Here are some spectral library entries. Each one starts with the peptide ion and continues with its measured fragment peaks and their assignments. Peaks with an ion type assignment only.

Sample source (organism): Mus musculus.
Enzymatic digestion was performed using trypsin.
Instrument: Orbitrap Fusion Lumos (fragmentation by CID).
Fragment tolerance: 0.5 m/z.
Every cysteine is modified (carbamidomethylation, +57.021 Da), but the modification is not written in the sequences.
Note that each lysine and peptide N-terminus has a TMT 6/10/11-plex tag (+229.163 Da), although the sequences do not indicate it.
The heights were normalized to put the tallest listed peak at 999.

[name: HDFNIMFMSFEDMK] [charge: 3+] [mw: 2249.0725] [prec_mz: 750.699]
376.34 : 957 = y1 or y4 2+
507.38 : 987 = y2
508.34 : 253 = y2 iso1
622.24 : 999 = y3
633.71 : 908 = b8 2+
667.97 : 745 = b9-H2O 2+
856.48 : 219 = b5
898.22 : 550 = y5
899.33 : 394 = y5 iso1
985.42 : 368 = y6
986.47 : 282 = y6 iso1
987.42 : 311 = b6
$$$$
Estimated probability: 99%

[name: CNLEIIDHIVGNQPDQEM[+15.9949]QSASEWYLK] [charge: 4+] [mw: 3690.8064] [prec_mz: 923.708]
376.28 : 287 = y1
377.33 : 36 = y1 iso1
489.32 : 135 = y2
490.43 : 37 = y2 iso1
652.42 : 364 = y3
653.32 : 52 = y3 iso1
719.12 : 332 = b10 2+
747.57 : 37 = b11 2+
804.65 : 134 = b12 2+
838.41 : 161 = y4
839.41 : 38 = y4 iso1
868.74 : 534 = b13 2+
1038.63 : 77 = b16 2+
1054.48 : 77 = y6
1103.14 : 68 = b17 2+
1176.65 : 67 = b18 2+
1177.73 : 999 = y18 2+
1428.05 : 87 = b23 2+
$$$$
Estimated probability: 99%

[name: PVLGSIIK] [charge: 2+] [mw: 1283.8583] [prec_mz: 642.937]
376.28 : 505 = y1
377.16 : 48 = y1 iso1
398.30 : 346 = a2
426.36 : 547 = b2
427.20 : 43 = b2 iso1
489.32 : 508 = y2
511.35 : 151 = a3
539.44 : 773 = b3
596.43 : 233 = b4
602.27 : 210 = y3
603.39 : 58 = y3 iso1
633.90 : 619 = precursor-H2O 2+
683.40 : 316 = b5
689.47 : 220 = y4
746.39 : 999 = y5
747.35 : 104 = y5 iso1
778.50 : 160 = b6-H2O
796.42 : 341 = b6
797.38 : 37 = b6 iso1
859.51 : 598 = y6
860.62 : 55 = y6 iso1
909.57 : 389 = b7
958.49 : 149 = y7
959.60 : 36 = y7 iso1
$$$$
Estimated probability: 90%

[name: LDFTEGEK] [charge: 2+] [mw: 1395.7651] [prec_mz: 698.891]
315.32 : 91 = a1
343.22 : 220 = b1
376.22 : 401 = y1
387.70 : 66 = y5-H2O 2+
458.28 : 984 = b2
562.30 : 520 = y3
563.13 : 62 = y3 iso1
577.31 : 76 = a3
605.31 : 344 = b3
673.31 : 128 = y4-H2O
678.36 : 256 = a4
689.91 : 999 = precursor-H2O 2+
691.36 : 296 = y4
706.33 : 90 = b4
792.32 : 284 = y5
807.45 : 117 = a5
939.43 : 974 = y6
993.44 : 61 = a7
1021.47 : 330 = b7
$$$$
Estimated probability: 98%

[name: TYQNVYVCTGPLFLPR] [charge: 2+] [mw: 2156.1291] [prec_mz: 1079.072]
331.25 : 49 = b1
385.33 : 41 = y3
466.29 : 58 = a2
476.24 : 34 = b2-H2O
494.32 : 139 = b2
532.27 : 55 = y4
594.37 : 52 = a3
622.32 : 203 = b3
708.35 : 71 = a4
736.43 : 635 = b4
742.39 : 117 = y6
799.41 : 219 = y7
800.42 : 33 = y7 iso1
807.33 : 260 = a5
835.41 : 676 = b5
836.45 : 41 = b5 iso1
900.54 : 234 = y8
970.50 : 90 = a6
998.50 : 657 = b6
1060.50 : 586 = y9
1061.61 : 249 = y9 iso1
1070.35 : 607 = precursor-H2O 2+
1097.59 : 400 = b7
1159.67 : 478 = y10
1257.57 : 199 = b8
1305.76 : 39 = y11-NH3
1322.66 : 999 = y11
1323.72 : 186 = y11 iso1
1358.72 : 157 = b9
1397.71 : 35 = b10-H2O
1415.68 : 153 = b10
1421.87 : 314 = y12
1422.71 : 42 = y12 iso1
1518.81 : 64 = y13-NH3
1535.89 : 480 = y13
1536.99 : 99 = y13 iso1
1625.97 : 84 = b12
1646.88 : 114 = y14-NH3
1663.99 : 324 = y14
1772.98 : 154 = b13
1827.18 : 340 = y15
1886.06 : 160 = b14
$$$$
Estimated probability: 99%